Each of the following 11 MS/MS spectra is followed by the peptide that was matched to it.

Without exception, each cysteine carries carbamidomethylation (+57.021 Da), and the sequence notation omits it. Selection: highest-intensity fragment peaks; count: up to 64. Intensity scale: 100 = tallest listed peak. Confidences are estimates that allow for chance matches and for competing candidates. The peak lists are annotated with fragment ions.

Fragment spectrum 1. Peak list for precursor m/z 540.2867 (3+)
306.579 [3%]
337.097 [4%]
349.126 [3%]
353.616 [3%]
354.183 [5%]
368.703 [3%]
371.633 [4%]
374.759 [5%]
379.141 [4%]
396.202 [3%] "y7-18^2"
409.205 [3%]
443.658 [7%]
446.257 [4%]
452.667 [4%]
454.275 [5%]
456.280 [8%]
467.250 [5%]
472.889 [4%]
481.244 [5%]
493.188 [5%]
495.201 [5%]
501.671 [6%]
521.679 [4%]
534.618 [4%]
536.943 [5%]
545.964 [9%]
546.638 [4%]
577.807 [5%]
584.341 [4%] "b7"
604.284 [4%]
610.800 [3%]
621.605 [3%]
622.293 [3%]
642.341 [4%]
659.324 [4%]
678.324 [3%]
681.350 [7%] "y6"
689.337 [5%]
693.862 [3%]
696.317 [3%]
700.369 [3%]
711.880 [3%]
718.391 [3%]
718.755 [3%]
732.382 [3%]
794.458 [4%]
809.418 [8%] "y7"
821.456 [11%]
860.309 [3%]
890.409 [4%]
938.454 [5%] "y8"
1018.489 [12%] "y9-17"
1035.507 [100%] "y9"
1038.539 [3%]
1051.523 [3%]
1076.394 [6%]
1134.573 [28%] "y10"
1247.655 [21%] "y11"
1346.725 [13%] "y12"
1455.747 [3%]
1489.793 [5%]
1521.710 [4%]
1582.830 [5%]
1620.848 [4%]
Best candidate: GAGSVLVPEQGGYKEK 0.90
Formula: C71H115N19O24

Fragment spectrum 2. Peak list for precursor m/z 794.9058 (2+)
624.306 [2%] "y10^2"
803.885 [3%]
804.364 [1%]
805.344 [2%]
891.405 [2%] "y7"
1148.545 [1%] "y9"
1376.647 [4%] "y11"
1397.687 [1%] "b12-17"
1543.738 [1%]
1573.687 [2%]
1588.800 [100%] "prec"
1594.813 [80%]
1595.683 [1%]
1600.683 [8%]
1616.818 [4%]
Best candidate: VLEVEKEDTEELR 0.90
Formula: C67H113N17O27

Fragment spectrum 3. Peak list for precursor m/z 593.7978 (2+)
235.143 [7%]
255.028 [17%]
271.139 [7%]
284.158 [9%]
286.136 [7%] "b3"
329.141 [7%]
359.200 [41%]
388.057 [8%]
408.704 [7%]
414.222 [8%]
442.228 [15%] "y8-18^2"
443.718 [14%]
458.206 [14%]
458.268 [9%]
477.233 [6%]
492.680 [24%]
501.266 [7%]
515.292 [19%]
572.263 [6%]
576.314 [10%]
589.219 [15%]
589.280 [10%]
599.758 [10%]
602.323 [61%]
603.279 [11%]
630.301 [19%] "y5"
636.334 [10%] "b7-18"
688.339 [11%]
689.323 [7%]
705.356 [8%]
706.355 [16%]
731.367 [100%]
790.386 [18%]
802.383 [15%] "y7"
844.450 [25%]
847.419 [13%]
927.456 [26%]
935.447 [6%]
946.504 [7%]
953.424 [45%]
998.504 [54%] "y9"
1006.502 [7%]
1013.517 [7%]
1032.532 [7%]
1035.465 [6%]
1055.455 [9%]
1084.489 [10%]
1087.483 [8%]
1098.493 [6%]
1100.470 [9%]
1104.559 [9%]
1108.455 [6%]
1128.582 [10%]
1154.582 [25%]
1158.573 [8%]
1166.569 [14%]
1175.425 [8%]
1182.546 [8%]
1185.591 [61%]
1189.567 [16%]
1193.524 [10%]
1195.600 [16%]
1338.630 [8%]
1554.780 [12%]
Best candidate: STPVATPCTPR 0.90
Formula: C49H83N15O17S

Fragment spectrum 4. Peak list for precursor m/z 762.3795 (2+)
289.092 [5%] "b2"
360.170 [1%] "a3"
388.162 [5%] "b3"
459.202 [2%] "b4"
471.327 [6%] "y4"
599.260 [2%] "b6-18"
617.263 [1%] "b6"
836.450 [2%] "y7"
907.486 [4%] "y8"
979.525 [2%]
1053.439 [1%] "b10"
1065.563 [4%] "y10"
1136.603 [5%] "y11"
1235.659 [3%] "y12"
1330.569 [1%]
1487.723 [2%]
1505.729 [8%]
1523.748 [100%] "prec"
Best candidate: CQVASAASYDPVKK 0.90
Formula: C65H106N18O22S

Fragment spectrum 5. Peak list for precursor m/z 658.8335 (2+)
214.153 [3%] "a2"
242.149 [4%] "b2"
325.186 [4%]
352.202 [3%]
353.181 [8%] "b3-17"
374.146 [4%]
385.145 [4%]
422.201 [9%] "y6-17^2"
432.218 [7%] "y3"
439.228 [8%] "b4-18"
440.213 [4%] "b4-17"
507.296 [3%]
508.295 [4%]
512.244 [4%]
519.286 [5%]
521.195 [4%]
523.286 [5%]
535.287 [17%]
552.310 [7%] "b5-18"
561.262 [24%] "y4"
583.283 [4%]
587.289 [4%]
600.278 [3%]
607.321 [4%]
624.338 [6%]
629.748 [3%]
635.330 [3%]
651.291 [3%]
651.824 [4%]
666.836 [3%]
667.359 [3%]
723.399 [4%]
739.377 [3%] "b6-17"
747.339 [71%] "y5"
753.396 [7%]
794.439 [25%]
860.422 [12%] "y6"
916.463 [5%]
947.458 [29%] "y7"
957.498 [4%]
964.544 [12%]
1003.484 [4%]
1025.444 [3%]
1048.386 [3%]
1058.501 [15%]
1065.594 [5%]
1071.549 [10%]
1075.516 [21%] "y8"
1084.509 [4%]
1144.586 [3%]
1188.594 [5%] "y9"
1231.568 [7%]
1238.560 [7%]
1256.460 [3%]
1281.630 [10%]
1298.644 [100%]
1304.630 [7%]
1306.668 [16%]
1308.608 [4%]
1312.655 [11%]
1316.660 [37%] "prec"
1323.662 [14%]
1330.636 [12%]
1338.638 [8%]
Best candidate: QLQSIWEQER 0.99
Formula: C57H89N17O19

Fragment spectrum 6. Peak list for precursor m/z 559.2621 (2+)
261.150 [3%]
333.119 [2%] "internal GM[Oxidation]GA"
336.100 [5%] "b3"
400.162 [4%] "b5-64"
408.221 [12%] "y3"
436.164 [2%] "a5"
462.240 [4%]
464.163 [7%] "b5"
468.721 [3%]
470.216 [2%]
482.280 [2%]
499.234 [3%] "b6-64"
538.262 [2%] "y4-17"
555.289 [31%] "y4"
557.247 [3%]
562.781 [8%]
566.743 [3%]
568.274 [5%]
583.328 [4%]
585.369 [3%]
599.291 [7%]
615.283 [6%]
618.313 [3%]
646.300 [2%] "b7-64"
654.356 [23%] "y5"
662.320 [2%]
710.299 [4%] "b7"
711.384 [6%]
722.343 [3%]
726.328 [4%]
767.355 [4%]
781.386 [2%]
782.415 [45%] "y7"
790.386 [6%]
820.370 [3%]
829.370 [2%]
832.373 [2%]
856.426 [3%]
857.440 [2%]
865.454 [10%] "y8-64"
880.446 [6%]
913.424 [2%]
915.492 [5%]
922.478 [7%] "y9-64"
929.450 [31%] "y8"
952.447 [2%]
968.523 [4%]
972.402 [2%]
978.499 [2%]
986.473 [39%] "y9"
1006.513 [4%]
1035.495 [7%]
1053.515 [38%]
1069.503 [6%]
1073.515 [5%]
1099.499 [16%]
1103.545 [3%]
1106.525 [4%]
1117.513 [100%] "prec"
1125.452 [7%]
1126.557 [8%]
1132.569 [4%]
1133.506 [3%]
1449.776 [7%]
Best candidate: MGM[Oxidation]GAVFFNK 0.99
Formula: C50H76N12O13S2

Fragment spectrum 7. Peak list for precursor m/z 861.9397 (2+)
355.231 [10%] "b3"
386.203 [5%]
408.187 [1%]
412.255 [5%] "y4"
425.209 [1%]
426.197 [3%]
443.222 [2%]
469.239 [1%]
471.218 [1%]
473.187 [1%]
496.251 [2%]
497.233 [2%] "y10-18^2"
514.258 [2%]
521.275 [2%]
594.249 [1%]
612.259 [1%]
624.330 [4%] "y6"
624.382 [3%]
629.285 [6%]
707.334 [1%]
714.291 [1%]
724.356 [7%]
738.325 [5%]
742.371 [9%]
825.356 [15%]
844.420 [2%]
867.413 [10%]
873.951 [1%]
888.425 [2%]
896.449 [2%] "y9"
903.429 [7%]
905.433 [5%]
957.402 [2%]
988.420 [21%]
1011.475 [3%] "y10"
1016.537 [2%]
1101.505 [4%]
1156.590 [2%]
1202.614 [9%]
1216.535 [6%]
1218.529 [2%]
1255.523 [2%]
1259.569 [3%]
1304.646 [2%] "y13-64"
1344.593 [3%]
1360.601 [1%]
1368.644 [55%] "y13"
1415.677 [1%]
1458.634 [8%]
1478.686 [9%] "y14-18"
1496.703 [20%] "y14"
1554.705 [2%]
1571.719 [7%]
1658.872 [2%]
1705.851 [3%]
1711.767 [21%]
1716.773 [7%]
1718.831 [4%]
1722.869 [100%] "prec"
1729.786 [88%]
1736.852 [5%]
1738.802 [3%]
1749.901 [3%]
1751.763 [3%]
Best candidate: ILQPM[Oxidation]LDASNPDPAPK 0.90
Formula: C75H123N19O25S

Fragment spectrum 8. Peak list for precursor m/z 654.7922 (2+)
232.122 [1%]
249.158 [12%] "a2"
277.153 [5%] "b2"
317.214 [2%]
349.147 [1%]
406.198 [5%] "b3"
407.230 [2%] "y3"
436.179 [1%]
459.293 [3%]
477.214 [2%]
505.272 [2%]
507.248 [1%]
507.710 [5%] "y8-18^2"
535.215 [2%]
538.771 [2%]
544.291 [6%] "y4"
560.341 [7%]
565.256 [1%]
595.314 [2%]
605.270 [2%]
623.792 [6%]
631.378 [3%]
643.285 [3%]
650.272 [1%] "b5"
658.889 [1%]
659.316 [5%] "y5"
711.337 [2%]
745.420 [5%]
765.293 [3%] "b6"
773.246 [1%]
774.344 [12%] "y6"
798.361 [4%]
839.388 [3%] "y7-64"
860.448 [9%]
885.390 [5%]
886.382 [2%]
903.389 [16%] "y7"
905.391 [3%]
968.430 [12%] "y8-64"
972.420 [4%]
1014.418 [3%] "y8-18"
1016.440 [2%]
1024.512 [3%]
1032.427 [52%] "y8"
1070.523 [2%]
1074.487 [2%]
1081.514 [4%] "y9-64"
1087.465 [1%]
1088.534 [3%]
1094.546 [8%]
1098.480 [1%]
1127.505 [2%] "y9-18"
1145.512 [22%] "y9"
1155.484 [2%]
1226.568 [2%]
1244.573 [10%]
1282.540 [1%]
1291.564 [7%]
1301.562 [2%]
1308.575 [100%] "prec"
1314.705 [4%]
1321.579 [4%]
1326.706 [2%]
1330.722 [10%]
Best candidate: YLEEDDHM[Oxidation]IK 0.99
Formula: C56H85N13O21S

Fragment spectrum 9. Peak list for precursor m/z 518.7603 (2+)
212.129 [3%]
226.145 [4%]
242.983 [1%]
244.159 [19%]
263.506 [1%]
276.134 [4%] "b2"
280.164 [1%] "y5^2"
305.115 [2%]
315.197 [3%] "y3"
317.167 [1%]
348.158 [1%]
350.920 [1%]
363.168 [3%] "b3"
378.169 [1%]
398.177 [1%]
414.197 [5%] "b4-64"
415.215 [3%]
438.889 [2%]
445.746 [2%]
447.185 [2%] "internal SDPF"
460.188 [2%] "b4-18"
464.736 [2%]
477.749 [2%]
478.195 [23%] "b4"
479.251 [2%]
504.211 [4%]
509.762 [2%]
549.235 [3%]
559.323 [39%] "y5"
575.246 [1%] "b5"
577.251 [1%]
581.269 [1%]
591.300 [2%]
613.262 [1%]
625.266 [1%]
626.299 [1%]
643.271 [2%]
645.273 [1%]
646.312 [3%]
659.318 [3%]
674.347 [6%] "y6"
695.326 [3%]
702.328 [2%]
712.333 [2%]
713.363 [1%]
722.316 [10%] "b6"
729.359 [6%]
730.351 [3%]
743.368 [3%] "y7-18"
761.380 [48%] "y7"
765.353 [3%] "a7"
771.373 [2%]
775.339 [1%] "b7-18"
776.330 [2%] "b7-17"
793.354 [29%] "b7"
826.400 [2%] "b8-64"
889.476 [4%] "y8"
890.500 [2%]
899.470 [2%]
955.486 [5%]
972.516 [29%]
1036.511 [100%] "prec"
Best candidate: M[Oxidation]KSDPFAPK 0.99
Formula: C46H73N11O14S

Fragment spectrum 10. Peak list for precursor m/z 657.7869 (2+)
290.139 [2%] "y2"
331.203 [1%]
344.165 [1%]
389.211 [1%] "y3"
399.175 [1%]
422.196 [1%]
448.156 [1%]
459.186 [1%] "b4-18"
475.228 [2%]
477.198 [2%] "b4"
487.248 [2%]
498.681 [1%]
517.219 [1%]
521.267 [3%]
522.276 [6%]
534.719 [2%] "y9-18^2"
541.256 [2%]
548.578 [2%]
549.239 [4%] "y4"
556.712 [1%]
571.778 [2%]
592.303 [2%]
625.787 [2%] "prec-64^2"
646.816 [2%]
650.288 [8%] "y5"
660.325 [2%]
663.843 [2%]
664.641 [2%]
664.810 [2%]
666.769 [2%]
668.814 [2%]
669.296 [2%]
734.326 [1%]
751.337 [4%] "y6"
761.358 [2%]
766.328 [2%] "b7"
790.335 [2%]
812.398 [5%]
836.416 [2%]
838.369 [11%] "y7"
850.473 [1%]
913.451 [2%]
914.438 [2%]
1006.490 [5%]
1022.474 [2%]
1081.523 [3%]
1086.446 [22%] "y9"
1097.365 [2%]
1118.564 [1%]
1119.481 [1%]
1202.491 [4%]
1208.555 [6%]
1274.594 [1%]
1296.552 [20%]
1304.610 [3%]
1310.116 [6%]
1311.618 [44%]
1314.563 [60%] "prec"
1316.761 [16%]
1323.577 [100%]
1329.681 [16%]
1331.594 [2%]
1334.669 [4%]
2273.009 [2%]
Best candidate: LDTM[Oxidation]STTCVDR 0.90
Formula: C50H87N15O22S2

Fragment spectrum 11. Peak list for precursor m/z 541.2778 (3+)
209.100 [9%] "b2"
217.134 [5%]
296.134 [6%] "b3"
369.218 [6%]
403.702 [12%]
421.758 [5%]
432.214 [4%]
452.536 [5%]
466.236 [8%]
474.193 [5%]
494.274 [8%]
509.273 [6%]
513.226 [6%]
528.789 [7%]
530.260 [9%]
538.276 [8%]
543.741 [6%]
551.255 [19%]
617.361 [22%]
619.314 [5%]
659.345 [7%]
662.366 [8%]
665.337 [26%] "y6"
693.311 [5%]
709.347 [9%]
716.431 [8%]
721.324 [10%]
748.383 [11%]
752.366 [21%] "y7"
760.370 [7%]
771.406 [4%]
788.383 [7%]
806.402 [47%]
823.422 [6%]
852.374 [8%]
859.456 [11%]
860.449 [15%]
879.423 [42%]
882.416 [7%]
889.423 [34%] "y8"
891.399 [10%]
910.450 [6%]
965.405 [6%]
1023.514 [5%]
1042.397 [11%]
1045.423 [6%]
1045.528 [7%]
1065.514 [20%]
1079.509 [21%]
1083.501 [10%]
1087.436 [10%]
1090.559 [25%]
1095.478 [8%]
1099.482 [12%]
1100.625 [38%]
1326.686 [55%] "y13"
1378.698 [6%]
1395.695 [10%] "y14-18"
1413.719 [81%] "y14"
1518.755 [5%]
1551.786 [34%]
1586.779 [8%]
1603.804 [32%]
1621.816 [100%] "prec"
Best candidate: AHSPALGVHSFSGAQR 0.90
Formula: C70H108N24O21

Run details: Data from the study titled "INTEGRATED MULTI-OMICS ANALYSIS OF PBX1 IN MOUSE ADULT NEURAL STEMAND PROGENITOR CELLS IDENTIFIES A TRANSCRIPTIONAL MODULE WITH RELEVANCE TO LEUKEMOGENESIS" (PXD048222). Species of origin: Mus musculus. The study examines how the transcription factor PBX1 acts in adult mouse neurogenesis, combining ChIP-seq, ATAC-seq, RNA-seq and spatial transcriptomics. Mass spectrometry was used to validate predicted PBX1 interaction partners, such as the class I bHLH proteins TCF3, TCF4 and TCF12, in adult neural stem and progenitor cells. The sample was digested using trypsin. What were the spectra measured on? timsTOF Pro 2. Multiply charged fragments may be listed at their singly charged m/z, since the data were charge-deconvoluted.